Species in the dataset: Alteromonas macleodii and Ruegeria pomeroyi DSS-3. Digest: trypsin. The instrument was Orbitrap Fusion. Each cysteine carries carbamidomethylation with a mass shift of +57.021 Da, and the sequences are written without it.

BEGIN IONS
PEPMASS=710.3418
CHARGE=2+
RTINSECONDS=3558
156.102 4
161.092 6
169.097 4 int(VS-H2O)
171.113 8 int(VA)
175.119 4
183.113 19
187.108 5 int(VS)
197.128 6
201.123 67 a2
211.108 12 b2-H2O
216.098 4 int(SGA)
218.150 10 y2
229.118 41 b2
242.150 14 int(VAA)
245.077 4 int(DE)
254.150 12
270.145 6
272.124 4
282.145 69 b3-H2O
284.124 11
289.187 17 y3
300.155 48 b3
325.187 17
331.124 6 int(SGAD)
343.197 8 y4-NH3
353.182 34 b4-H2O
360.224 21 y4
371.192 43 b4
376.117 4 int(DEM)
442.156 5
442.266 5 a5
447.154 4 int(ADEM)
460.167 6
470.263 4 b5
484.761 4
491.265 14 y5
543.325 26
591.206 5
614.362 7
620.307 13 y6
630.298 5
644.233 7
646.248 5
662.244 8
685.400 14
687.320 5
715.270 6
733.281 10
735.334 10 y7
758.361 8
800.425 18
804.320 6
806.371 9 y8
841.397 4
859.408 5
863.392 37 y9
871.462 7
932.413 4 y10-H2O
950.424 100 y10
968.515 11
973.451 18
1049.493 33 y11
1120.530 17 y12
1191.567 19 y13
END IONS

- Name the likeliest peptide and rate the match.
  EVAAVSGADEMAAAK, secure

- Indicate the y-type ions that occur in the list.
  y2, y3, y4, y5, y6, y7, y8, y9, y10, y11, y12 and y13.

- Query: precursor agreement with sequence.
  Error in ppm: -1.5 (calculated m/z 710.3428).

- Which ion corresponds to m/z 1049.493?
  mz=1049.493; ion=y11; description=the last 11 residues (VSGADEMAAAK), charge 1+